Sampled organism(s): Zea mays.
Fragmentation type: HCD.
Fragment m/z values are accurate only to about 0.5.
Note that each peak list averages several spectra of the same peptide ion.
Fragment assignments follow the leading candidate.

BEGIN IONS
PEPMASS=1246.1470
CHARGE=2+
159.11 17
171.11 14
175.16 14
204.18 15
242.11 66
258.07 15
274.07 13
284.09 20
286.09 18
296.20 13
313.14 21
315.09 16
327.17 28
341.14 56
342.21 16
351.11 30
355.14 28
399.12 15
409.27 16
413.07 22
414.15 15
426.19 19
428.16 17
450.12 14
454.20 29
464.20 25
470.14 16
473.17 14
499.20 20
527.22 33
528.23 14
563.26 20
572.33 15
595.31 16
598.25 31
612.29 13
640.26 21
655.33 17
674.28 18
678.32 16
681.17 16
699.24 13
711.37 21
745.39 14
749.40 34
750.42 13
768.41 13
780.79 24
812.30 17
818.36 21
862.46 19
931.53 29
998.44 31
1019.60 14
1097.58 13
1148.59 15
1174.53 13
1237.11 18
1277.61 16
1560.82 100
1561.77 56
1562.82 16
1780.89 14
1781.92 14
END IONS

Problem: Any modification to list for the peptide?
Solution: The answer is no.

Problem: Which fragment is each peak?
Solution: 204.18 -> y2 +GK | 351.11 -> y3 +F | 464.20 -> y4 +L | 563.26 -> y5 +V | 678.32 -> y6 +D | 749.40 -> y7 +A | 862.46 -> y8 +I | 1148.59 -> y12 | 1277.61 -> y13 +E | 1560.82 -> y16 +PGE | 780.79 -> y16^2 | 1780.89 -> y18 +GY | 1019.60 -> y20^2 +WA | 171.11 -> b2 +IG | 242.11 -> b3 +A | 355.14 -> b4 +I | 454.20 -> b5 +V | 640.26 -> b6 +W | 711.37 -> b7 +A | 768.41 -> b8 +G | 931.53 -> b9 +Y | 327.17 -> a4 | 426.19 -> a5 | 612.29 -> a6 | 1237.11 -> parent-18^2 | 159.11 -> Imm-W | 1561.77 -> y16 13C | 1781.92 -> y18 13C

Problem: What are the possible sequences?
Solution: IGAIVWAGYPGEEGGTAIADVLFGK
Match confidence: 99%

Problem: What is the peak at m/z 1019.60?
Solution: The signal at m/z 1019.60 is annotated y20^2: the last 20 residues (WAGYPGEEGGTAIADVLFGK), charge 2+.

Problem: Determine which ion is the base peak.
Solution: m/z: 1560.82 | Ion: y16 | Description: the last 16 residues (PGEEGGTAIADVLFGK), charge 1+